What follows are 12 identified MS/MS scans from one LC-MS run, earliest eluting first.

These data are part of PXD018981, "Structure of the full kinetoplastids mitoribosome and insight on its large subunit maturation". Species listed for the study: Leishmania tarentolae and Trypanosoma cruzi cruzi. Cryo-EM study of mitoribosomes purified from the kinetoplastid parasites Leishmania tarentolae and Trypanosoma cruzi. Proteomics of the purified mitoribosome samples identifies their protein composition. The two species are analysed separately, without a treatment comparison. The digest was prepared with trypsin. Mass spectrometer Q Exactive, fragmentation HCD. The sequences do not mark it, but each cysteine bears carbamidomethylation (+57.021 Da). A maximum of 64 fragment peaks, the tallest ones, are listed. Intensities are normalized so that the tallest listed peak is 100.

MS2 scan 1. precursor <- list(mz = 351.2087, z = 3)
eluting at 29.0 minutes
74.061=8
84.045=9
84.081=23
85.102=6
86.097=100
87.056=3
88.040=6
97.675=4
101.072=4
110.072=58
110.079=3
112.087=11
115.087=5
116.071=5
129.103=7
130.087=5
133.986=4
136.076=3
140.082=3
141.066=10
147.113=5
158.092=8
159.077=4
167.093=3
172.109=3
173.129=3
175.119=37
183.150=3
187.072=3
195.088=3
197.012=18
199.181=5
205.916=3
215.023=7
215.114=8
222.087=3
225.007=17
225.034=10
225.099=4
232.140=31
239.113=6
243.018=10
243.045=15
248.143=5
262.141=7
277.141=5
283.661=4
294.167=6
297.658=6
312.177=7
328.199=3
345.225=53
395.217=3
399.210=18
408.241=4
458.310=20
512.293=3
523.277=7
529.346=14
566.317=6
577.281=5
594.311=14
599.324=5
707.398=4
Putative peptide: HRTQALIGR
Match confidence: high
Mods: none; Molecular formula: C44H78N18O12; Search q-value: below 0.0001; Neutral mass: 1050.604 Da
Peak labels: 74.061 immonium T | 84.045 immonium Q-NH3 | 86.097 immonium L/I | 101.072 immonium Q | 110.072 immonium H | 112.087 immonium R-NH3 | 158.092 y1-NH3 | 175.119 y1 | 215.114 y2-NH3 | 232.140 y2 | 262.141 b4^2 | 277.141 b2-NH3 | 294.167 b2 | 297.658 b5^2 | 328.199 y3-NH3 | 345.225 y3 | 395.217 b3 | 458.310 y4 | 523.277 b4 | 529.346 y5 | 566.317 a5 | 577.281 b5-NH3 | 594.311 b5 | 707.398 b6

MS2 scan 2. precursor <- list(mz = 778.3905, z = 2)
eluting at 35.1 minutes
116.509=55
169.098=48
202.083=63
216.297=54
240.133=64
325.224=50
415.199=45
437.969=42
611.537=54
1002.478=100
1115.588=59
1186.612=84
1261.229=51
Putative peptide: SNPAALSSHTSASPTK
Match confidence: fairly high
Mods: none; Molecular formula: C64H106N20O25; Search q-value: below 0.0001; Neutral mass: 1554.766 Da
Peak labels: 202.083 b2 | 240.133 PAA internal | 1002.478 y10 | 1115.588 y11 | 1186.612 y12

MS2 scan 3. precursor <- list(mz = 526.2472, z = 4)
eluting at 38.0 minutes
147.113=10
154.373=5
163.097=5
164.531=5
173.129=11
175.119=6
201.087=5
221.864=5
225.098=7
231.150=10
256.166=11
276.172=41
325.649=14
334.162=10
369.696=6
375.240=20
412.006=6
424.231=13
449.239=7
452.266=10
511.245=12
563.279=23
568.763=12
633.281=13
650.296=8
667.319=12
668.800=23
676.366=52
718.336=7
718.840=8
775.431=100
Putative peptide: KASHNEVAEDMTSERQNR
Match confidence: fairly high
Mods: none; Molecular formula: C82H136N30O33S; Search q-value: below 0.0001; Neutral mass: 2100.960 Da
Peak labels: 175.119 y1 | 325.649 b6-NH3^2 | 334.162 b6^2 | 424.231 b4 | 511.245 y8^2 | 568.763 y9^2 | 633.281 y10^2 | 650.296 b6-NH3 | 667.319 b6 | 668.800 y11^2 | 718.336 y12^2 | 718.840 y12^2 M+1
Likely interfering peptide: FKVLNSSGAK, charge 2, m/z 525.80; its peaks: 147.113 y1 | 276.172 b2 | 375.240 b3 | 449.239 y5 | 563.279 y6 | 676.366 y7 | 775.431 y8

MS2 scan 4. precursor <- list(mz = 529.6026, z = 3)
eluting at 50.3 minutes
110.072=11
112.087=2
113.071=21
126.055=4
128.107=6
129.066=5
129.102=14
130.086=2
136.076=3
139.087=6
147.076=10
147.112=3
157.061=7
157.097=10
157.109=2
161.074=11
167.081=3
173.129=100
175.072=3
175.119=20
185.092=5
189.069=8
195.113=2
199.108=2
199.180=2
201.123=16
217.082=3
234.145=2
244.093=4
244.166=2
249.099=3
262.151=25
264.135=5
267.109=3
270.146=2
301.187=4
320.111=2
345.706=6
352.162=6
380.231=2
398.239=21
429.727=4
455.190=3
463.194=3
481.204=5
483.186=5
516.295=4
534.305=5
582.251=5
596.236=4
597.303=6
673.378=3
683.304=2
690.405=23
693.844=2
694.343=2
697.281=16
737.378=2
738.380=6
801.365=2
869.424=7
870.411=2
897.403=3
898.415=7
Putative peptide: TVTDEHVDPYVRR
Match confidence: fairly high
Mods: none; Molecular formula: C68H107N21O23; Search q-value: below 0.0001; Neutral mass: 1585.786 Da
Peak labels: 110.072 immonium H | 112.087 immonium R-NH3 | 136.076 immonium Y | 157.109 y1-H2O | 173.129 a2 | 175.119 y1 | 201.123 b2 | 345.706 y5^2 | 352.162 HVD internal | 481.204 DEHV internal | 483.186 TDEH internal | 516.295 PYVR internal | 673.378 y5-NH3 | 683.304 b6 | 690.405 y5 | 693.844 y11^2 | 694.343 y11^2 M+1 | 897.403 b8

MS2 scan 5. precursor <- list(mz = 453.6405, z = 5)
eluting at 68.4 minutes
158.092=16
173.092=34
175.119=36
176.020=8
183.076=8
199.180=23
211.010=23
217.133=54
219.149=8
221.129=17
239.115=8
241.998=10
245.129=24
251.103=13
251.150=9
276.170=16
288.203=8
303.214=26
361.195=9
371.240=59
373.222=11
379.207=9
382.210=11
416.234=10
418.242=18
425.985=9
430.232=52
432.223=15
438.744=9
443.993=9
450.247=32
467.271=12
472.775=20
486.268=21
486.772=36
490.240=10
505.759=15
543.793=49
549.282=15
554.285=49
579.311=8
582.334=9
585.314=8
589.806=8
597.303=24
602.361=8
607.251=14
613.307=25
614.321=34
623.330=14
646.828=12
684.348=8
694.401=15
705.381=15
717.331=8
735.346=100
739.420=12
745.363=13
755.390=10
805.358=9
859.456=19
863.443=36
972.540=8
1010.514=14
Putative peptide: TRLM(ox)AGGRIAATWSASALVCR
Match confidence: fairly high
Mods: oxidation on M4; Molecular formula: C95H162N32O28S2; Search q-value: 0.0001; Neutral mass: 2263.166 Da
Peak labels: 158.092 y1-NH3 | 175.119 y1 | 371.240 b3 | 430.232 b8^2 | 432.223 y8^2 | 486.772 b9^2 | 582.334 b6-CH4SO | 646.828 y12^2 | 859.456 b8 | 863.443 y8 | 972.540 b9

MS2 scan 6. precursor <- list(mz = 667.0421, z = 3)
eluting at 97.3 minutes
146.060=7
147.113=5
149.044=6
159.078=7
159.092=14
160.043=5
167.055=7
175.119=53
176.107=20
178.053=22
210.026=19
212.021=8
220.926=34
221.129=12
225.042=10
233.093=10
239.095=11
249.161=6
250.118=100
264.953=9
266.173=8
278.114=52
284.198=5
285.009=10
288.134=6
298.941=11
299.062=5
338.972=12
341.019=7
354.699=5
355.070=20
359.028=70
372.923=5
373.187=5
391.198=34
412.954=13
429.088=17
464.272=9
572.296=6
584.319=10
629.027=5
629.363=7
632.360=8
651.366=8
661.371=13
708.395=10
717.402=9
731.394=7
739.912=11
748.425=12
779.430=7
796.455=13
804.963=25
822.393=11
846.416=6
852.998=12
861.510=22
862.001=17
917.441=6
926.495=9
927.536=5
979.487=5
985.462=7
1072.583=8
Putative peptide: NYLLSERPVPLGEISRR
Match confidence: fairly high
Mods: none; Molecular formula: C88H147N27O26; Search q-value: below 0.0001; Neutral mass: 1998.104 Da
Peak labels: 175.119 y1 | 250.118 a2 | 266.173 y4^2 | 278.114 b2 | 373.187 b3-H2O | 391.198 b3 | 464.272 y8^2 | 629.027 y16^3 | 629.363 y16^3 M+1 | 661.371 precursor-NH3^3 | 717.402 y6 | 739.912 y13-NH3^2 | 748.425 y13^2 | 796.455 y14-NH3^2 | 804.963 y14^2 | 852.998 y15-NH3^2 | 861.510 y15^2 | 927.536 y8 | 1072.583 b9
Likely interfering peptide: FTGASSAEDDARSGYILFAGPNHKR, charge 4, m/z 667.58; its peaks: 651.366 y5 | 708.395 y6 | 779.430 y7 | 926.495 y8

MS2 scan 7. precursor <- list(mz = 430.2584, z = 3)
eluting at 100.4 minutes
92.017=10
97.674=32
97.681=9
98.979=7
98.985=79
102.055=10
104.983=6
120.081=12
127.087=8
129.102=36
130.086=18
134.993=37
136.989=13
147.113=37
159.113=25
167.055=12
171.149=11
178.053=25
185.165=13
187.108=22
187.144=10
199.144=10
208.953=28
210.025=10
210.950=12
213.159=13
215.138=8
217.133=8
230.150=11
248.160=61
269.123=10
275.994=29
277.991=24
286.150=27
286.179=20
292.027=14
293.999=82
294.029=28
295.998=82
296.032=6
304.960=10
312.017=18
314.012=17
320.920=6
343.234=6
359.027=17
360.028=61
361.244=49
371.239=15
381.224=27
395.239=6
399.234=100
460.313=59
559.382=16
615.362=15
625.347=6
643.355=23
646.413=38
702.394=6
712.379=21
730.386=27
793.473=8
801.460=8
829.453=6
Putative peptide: ERIPFSVVLTK
Match confidence: high
Mods: none; Molecular formula: C60H101N15O16; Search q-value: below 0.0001; Neutral mass: 1287.753 Da
Peak labels: 102.055 a1 | 120.081 immonium F | 129.102 y1-H2O | 130.086 y1-NH3 | 147.113 y1 | 230.150 y2-H2O | 248.160 y2 | 269.123 b2-NH3 | 286.150 b2 | 343.234 y3-H2O | 361.244 y3 | 371.239 a3 | 381.224 b3-H2O | 399.234 b3 | 460.313 y4 | 559.382 y5 | 615.362 a5 | 625.347 b5-H2O | 643.355 b5 | 646.413 y6 | 702.394 a6 | 712.379 b6-H2O | 730.386 b6 | 793.473 y7 | 801.460 a7 | 829.453 b7

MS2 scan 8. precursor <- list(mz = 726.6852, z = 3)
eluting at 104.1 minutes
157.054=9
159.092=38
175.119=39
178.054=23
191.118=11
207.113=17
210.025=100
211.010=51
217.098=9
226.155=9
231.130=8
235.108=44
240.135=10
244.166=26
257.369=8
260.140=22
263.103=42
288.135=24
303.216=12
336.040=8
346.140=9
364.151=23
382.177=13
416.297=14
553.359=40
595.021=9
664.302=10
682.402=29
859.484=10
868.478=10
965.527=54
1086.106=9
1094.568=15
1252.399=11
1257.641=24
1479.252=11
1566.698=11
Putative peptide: FDTWNEKYEPWEHLKR
Match confidence: high
Mods: none; Molecular formula: C102H140N26O28; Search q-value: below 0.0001; Neutral mass: 2177.034 Da
Peak labels: 159.092 immonium W | 175.119 y1 | 235.108 a2 | 260.140 TW-CO internal | 263.103 b2 | 288.135 TW internal | 303.216 y2 | 346.140 b3-H2O | 364.151 b3 | 416.297 y3 | 553.359 y4 | 682.402 y5 | 868.478 y6 | 965.527 y7 | 1094.568 y8 | 1257.641 y9

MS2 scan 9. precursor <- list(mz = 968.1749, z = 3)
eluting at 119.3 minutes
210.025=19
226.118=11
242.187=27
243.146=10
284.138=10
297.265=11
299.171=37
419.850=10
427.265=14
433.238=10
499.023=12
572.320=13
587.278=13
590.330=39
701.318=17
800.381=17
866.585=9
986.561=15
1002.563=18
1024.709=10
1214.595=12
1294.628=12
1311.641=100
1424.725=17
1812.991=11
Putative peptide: ANLKYPSLVSYNKLPWEVVNHDSTK
Match confidence: fairly high
Mods: none; Molecular formula: C133H204N34O39; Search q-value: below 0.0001; Neutral mass: 2901.503 Da
Peak labels: 242.187 LK internal | 243.146 NK internal | 284.138 PW internal | 299.171 b3 | 427.265 b4 | 572.320 b5-H2O | 587.278 y5 | 590.330 b5 | 701.318 y6 | 800.381 y7 | 986.561 b9 | 1214.595 y10 | 1294.628 y11-NH3 | 1311.641 y11 | 1424.725 y12

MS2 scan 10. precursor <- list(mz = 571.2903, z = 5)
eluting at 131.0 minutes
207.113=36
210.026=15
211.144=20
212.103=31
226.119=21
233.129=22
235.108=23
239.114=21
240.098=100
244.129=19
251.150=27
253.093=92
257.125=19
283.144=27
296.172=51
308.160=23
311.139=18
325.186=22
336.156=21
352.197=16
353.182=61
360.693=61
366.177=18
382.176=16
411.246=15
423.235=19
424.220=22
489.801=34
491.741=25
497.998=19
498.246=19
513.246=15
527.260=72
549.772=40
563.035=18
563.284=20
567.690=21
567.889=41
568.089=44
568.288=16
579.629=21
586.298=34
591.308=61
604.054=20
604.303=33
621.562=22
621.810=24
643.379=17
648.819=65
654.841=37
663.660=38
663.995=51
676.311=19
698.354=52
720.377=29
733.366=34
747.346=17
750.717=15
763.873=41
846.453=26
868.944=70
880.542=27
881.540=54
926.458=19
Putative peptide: QQLAYFLHDPLMVDKAFDEYPRR
Match confidence: high
Mods: none; Molecular formula: C131H194N34O36S; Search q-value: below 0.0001; Neutral mass: 2851.415 Da
Peak labels: 207.113 AY-CO internal | 211.144 PL internal | 235.108 AY internal | 239.114 b2-H2O | 240.098 b2-NH3 | 244.129 DK internal | 251.150 LH internal | 253.093 HD internal | 257.125 b2 | 283.144 YF-CO internal | 296.172 y4^2 | 311.139 YF internal | 352.197 b3-H2O | 353.182 b3-NH3 | 360.693 y5^2 | 366.177 LHD internal | 382.176 AYF internal | 411.246 y3-NH3 | 423.235 b4-H2O | 424.220 b4-NH3 | 491.741 y7^2 | 513.246 FLHD internal | 527.260 y8^2 | 549.772 b9-H2O^2 | 567.690 precursor-H2O^5 | 567.889 precursor-NH3^5 | 568.089 precursor-NH3^5 M+1 | 568.288 precursor-NH3^5 M+2 | 579.629 y14^3 | 586.298 b5-H2O | 591.308 y9^2 | 604.303 b5 | 648.819 y10^2 | 654.841 b11-H2O^2 | 663.660 y16^3 | 663.995 y16^3 M+1 | 698.354 y11^2 | 720.377 y5 | 733.366 b6-H2O | 763.873 y12^2 | 846.453 b7-H2O | 868.944 y14^2 | 926.458 y15^2

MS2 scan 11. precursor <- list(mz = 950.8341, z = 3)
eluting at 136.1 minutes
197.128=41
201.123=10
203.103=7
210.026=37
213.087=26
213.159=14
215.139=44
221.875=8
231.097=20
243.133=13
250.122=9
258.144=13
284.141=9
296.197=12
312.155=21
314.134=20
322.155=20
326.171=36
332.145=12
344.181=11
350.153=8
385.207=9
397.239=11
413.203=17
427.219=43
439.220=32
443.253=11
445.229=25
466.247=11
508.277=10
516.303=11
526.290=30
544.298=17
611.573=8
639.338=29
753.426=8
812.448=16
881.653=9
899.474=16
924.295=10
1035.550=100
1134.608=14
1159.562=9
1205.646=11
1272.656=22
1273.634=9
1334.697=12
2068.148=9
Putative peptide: LTETVLEMSPTSVKEAVPWISLYEK
Match confidence: fairly high
Mods: none; Molecular formula: C130H208N28O41S; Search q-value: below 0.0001; Neutral mass: 2849.480 Da
Peak labels: 197.128 b2-H2O | 201.123 TV internal | 203.103 TE-CO internal | 213.087 TE-H2O internal | 213.159 VL internal | 215.139 b2 | 231.097 TE internal | 243.133 LE internal | 258.144 y2-H2O | 284.141 PW internal | 314.134 TET-H2O internal | 326.171 b3-H2O | 332.145 TET internal | 344.181 b3 | 385.207 PTSV internal | 427.219 b4-H2O | 439.220 y3 | 443.253 ETVL internal | 445.229 b4 | 516.303 a5 | 526.290 b5-H2O | 544.298 b5 | 639.338 y5 | 899.474 b17-H2O^2 | 1035.550 y8 | 1134.608 y9 | 1205.646 y10 | 1334.697 y11

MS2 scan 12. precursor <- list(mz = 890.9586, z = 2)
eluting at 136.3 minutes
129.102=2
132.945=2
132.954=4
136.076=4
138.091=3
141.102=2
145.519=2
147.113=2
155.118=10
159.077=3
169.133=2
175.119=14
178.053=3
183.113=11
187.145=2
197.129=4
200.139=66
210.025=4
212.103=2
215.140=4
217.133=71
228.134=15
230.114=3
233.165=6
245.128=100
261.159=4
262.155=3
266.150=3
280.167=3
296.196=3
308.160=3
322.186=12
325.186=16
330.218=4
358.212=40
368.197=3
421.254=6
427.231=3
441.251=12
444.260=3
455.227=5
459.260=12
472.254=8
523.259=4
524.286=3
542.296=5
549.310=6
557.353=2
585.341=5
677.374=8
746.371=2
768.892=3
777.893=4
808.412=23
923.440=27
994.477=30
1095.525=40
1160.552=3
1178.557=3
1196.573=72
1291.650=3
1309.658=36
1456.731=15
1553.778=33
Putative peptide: NLPFLTTADMQQVFR
Match confidence: high
Mods: none; Molecular formula: C80H125N21O23S; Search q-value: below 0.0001; Neutral mass: 1779.903 Da
Peak labels: 175.119 y1 | 187.145 LT-CO internal | 197.129 LT-H2O internal | 200.139 a2 | 215.140 LT internal | 217.133 PF-CO internal | 228.134 b2 | 233.165 FL-CO internal | 245.128 PF internal | 261.159 FL internal | 308.160 b3-NH3 | 322.186 y2 | 325.186 b3 | 358.212 LPF internal | 421.254 y3 | 444.260 a4 | 455.227 b4-NH3 | 459.260 PFLT internal | 472.254 b4 | 549.310 y4 | 585.341 b5 | 677.374 y5 | 808.412 y6 | 923.440 y7 | 994.477 y8 | 1095.525 y9 | 1178.557 y10-H2O | 1196.573 y10 | 1291.650 y11-H2O | 1309.658 y11 | 1456.731 y12 | 1553.778 y13